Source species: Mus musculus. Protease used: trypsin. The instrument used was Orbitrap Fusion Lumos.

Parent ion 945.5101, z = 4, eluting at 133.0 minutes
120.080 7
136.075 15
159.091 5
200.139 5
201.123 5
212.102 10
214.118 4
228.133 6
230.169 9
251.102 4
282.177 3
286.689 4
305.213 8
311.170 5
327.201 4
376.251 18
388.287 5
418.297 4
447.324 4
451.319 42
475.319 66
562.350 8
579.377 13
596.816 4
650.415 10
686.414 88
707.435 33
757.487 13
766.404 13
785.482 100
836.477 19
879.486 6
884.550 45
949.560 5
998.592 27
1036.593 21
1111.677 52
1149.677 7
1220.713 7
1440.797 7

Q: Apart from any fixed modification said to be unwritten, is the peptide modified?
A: Yes. Modification(s): a TMTpro tag on the N-terminus and a TMTpro tag on K29.

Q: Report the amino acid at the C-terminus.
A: It is lysine (K).

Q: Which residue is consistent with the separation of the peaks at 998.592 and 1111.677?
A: The residue mass of leucine or isoleucine (L/I) is 113.084, which matches the gap of 113.085.

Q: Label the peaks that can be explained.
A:
451.32	y1
579.38	y2
650.42	y3
707.44	y4
836.48	y5
949.56	y6
1036.59	y7
1149.68	y8
1220.71	y9
1440.80	y11
376.25	b1
475.32	b2
686.41	b4
785.48	b5
884.55	b6
998.59	b7
1111.68	b8
562.35	y2-NH3
447.32	a2
757.49	a5
200.14	internal NL-CO
201.12	internal IS
212.10	internal PN
214.12	internal NV
228.13	internal NL
251.10	internal YS
311.17	internal VPN
327.20	internal VNL
136.08	immonium Y
159.09	immonium W
305.21	whole tag

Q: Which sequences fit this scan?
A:
1. [TMTpro]-AVPNVVNLVEADYSYWTLGYAISLEGAQK[TMTpro] - very strong

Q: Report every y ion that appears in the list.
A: y1, y2, y3, y4, y5, y6, y7, y8, y9 and y11.

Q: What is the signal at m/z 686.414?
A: m/z 686.414 is b4: the first 4 residues (AVPN), charge 1+.

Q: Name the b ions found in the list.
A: b1, b2, b4, b5, b6, b7 and b8.

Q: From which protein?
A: Procollagen galactosyltransferase 2 (Colgalt2, Q6NVG7), residues 480 to 508.